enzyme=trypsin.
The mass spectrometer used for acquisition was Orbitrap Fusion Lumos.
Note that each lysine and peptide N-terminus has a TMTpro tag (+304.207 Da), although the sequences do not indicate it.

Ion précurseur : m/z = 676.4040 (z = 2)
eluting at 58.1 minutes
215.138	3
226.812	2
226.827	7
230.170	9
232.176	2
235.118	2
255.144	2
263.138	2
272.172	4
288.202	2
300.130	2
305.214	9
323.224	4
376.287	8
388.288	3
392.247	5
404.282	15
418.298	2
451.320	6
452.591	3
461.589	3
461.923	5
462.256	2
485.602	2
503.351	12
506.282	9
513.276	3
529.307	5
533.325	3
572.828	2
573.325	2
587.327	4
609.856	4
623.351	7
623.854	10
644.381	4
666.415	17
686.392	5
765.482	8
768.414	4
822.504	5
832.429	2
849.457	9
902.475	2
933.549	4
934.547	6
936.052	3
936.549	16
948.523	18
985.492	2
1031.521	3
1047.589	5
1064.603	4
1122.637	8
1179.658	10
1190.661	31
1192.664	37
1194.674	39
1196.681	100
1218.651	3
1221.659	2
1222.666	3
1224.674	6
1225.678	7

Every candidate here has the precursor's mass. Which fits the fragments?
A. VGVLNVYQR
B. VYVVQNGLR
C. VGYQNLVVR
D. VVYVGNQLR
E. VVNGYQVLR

Answer: D

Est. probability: 0.99
Interpreted peaks:
- y2, 288.202
- y5, 587.327
- y6, 686.392
- y7, 849.457
- y8, 948.523
- b1, 404.282
- b2, 503.351
- b3, 666.415
- b4, 765.482
- b5, 822.504
- b6, 936.549
- b7, 1064.603
- y4-NH3, 513.276
- y7-NH3, 832.429
- b7-NH3, 1047.589
- a1, 376.287
- int(GNQ), 300.130
- whole tag, 305.214